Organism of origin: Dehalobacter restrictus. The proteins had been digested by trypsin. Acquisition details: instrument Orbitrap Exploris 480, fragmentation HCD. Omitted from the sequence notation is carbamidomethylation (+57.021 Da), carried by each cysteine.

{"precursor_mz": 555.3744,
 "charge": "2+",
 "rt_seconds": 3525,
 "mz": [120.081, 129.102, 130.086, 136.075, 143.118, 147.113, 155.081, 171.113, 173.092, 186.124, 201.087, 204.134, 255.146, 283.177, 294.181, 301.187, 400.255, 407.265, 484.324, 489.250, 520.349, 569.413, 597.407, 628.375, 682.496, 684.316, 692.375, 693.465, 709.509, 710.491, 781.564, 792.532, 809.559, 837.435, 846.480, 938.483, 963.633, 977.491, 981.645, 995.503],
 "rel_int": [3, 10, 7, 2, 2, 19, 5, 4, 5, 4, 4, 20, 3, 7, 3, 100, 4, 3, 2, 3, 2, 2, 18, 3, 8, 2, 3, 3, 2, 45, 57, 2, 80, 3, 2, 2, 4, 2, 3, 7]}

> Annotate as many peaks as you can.
147.113 [y(1)]; 204.134 [y(2)]; 301.187 [y(3)]; 400.255 [y(4)]; 484.324 [b(4)]; 597.407 [b(5)]; 710.491 [b(6)]; 809.559 [b(7)]; 963.633 [b(9)]; 129.102 [y(1)-H2O]; 130.086 [y(1)-NH3]; 186.124 [y(2)-H2O]; 283.177 [y(3)-H2O]; 693.465 [b(6)-NH3]; 792.532 [b(7)-NH3]; 569.413 [a(5)]; 682.496 [a(6)]; 781.564 [a(7)]; 155.081 [PG internal]

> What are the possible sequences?
RLLTILVPGK
How sure: 0.99
Another precursor seems to contribute: IGTSDDILFK (2+, m/z 554.80): 171.113 [b(2)]; 294.181 [y(2)]; 407.265 [y(3)]; 520.349 [y(4)]; 837.435 [y(7)]; 938.483 [y(8)]; 995.503 [y(9)]